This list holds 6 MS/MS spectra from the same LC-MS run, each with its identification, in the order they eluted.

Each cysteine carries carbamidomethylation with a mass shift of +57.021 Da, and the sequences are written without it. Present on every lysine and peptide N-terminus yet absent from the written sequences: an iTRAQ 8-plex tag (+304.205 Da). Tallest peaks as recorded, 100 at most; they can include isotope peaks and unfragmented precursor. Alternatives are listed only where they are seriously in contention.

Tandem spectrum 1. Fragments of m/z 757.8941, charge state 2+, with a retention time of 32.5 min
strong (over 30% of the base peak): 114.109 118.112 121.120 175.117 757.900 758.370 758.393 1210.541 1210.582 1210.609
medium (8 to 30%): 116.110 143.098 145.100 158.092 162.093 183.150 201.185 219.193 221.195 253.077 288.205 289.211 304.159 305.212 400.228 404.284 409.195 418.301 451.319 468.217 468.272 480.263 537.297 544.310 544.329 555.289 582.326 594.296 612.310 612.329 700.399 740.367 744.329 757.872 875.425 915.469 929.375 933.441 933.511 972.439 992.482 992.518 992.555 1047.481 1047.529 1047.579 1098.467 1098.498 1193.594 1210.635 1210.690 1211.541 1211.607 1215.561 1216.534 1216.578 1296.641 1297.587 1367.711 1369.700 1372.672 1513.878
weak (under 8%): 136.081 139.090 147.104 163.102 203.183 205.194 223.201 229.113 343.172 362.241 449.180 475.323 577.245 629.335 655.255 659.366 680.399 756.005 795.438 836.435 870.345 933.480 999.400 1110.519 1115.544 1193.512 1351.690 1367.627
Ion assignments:
175.117  y1+ +R
480.263  y4+ +ASF
594.296  y5+ +N
836.435  y7+ +LE
933.480  y8+ +P
1047.529  y9+ +N
468.272  b1+ +Y
582.326  b2+ +N
1193.594  b8+
158.092  y1-NH3+
915.469  y8-H2O+
757.900  precursor++
305.212  tag ion
114.109  tag reporter
116.110  tag reporter
118.112  tag reporter
121.120  tag reporter
Possible sequences:
* YNPLENASFR | fairly confident
Source protein: SH3 domain-containing protein (NEBL, A0ABI7Y4Q7) | Protein's organism: Felis catus

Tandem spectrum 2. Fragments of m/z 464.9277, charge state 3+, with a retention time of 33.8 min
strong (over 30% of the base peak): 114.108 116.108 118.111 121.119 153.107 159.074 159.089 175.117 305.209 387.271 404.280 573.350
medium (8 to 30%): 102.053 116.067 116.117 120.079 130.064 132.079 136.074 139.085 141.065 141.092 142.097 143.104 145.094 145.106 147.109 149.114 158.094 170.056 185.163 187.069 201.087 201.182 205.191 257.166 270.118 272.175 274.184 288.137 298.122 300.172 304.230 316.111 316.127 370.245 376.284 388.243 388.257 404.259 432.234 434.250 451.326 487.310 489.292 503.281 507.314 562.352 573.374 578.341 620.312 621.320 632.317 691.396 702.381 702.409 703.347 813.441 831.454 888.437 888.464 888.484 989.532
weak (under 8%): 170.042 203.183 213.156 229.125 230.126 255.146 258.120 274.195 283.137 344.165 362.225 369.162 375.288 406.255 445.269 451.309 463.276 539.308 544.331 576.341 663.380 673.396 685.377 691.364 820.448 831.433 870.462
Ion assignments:
175.117  y1+ +R
274.184  y2+ +V
387.271  y3+ +L
573.350  y4+ +W
702.381  y5+ +E
831.433  y6+ +E
888.464  y7+ +G
404.280  b1+ +V
562.352  b3+ +TG
691.396  b4+ +E
820.448  b5+ +E
158.094  y1-NH3+
257.166  y2-NH3+
370.245  y3-NH3+
685.377  y5-NH3+
813.441  y6-H2O+
870.462  y7-H2O+
487.310  b2-H2O+
544.331  b3-H2O+
376.284  a1+
316.111  int(GEE)
159.089  Imm-W
114.108  tag reporter
116.108  tag reporter
116.117  tag reporter
118.111  tag reporter
121.119  tag reporter
Possible sequences:
* VTGEEWLVR | confident

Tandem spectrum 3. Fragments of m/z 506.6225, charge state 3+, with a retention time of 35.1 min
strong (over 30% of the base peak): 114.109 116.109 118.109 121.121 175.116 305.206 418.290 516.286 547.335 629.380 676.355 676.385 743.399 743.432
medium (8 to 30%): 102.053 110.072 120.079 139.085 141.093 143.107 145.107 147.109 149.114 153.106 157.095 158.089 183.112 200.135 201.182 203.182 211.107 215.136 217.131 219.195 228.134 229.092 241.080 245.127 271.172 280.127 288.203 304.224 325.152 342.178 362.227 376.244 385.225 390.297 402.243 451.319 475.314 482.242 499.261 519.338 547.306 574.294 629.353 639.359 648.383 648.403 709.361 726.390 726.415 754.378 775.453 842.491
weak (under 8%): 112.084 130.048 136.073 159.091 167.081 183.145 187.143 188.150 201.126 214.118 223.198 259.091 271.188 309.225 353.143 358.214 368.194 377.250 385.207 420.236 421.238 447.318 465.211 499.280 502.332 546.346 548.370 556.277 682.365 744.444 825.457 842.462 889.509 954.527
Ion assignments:
175.116  y1+ +R
288.203  y2+ +I
402.243  y3+ +N
516.286  y4+ +N
629.380  y5+ +L
842.491  y7+ +VN
418.290  b1+ +L
547.335  b2+ +E
676.385  b3+ +E
775.453  b4+ +V
889.509  b5+ +N
158.089  y1-NH3+
271.172  y2-NH3+
385.225  y3-NH3+
499.261  y4-NH3+
726.390  y6-NH3+
825.457  y7-NH3+
390.297  a1+
519.338  a2+
648.383  a3+
342.178  int(NLN)
114.109  tag reporter
116.109  tag reporter
118.109  tag reporter
121.121  tag reporter
Possible sequences:
* LEEVNLNNIR | confident
Source protein: Tropomodulin 1 (TMOD1, A0ABI7WQX6) | Protein's organism: Felis catus

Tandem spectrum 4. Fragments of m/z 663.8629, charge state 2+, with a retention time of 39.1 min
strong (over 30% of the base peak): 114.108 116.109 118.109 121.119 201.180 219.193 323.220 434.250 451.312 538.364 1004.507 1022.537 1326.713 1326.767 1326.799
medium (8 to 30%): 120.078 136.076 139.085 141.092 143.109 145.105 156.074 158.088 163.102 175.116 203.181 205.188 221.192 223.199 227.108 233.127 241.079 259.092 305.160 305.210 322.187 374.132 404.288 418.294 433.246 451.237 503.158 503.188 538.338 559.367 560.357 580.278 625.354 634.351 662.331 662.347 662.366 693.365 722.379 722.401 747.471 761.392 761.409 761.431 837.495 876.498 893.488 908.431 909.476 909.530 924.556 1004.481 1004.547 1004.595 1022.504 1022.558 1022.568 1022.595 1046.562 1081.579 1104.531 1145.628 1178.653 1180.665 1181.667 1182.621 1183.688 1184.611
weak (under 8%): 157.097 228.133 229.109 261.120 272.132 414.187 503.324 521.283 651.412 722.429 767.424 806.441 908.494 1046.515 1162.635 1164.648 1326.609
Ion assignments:
175.116  y1+ +R
322.187  y2+ +F
451.237  y3+ +E
580.278  y4+ +E
693.365  y5+ +L
806.441  y6+ +L
893.488  y7+ +S
434.250  b1+ +E
521.283  b2+ +S
876.498  b5+ +LLE
305.160  y2-NH3+
1326.713  precursor+
114.108  tag reporter
116.109  tag reporter
118.109  tag reporter
121.119  tag reporter
Possible sequences:
* ESLLEEFR | fairly confident
Source protein: Protein AMBP (AMBP, E1CJT2) | Protein's organism: Felis catus

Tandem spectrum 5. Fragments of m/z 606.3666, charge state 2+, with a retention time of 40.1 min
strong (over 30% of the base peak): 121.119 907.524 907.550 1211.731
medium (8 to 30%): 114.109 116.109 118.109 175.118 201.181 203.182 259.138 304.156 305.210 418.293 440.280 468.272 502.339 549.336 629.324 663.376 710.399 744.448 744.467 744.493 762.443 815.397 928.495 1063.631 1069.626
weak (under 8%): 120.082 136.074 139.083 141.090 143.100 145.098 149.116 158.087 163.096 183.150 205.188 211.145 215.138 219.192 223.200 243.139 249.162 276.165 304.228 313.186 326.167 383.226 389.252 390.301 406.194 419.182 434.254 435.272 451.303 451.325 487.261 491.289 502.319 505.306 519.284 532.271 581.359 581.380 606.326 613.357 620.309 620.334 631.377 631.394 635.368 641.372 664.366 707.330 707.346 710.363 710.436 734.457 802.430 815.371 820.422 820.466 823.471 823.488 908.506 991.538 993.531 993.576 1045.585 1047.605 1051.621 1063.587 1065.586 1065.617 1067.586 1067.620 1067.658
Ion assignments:
175.118  y1+ +R
276.165  y2+ +T
389.252  y3+ +L
502.339  y4+ +L
631.377  y5+ +E
744.467  y6+ +I
468.272  b1+ +Y
581.359  b2+ +I
710.399  b3+ +E
823.488  b4+ +L
259.138  y2-NH3+
613.357  y5-H2O+
440.280  a1+
1211.731  precursor+
136.074  Imm-Y
305.210  tag ion
114.109  tag reporter
116.109  tag reporter
118.109  tag reporter
121.119  tag reporter
Possible sequences:
* YIELLTR | confident
Source protein: SH3 domain-containing protein (DSP, A0ABI7XPD1) | Protein's organism: Felis catus

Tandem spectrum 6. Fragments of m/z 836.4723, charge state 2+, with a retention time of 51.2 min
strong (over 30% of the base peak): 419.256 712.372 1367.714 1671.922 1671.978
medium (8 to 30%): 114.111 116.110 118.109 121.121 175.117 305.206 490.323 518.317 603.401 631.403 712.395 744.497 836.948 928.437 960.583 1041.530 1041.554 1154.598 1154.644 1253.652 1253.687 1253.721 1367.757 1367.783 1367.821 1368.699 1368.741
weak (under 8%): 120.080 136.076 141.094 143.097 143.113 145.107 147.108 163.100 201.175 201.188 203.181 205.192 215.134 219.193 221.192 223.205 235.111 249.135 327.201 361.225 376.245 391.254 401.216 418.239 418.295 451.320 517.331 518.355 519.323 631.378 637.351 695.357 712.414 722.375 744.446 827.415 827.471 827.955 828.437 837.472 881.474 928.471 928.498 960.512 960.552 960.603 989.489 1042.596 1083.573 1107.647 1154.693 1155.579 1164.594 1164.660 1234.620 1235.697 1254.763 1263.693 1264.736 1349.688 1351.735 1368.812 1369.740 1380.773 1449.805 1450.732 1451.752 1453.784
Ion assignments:
175.117  y1+ +R
361.225  y3+ +SV
418.239  y4+ +G
712.372  y6+ +FF
827.415  y7+ +D
928.437  y8+ +T
1041.530  y9+ +I
1154.598  y10+ +L
1253.687  y11+ +V
419.256  b1+ +N
518.317  b2+ +V
631.403  b3+ +L
744.497  b4+ +I
960.552  b6+ +TD
1107.647  b7+ +F
401.216  y4-NH3+
695.357  y6-NH3+
1235.697  y11-H2O+
1380.773  b10-H2O+
391.254  a1+
490.323  a2+
603.401  a3+
827.471  precursor-H2O++
827.955  precursor-NH3++
1671.922  precursor+
114.111  tag reporter
116.110  tag reporter
118.109  tag reporter
121.121  tag reporter
519.323  b2+ 13C
Possible sequences:
* NVLITDFFGSVR | confident

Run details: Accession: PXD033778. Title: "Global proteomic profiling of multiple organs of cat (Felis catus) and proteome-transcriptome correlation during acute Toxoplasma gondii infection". Biological source: Felis catus. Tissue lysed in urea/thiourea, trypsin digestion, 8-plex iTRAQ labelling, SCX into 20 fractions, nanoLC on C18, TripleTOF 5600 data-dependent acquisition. Enzyme: trypsin. Measurements were performed with TripleTOF 5600 as the instrument.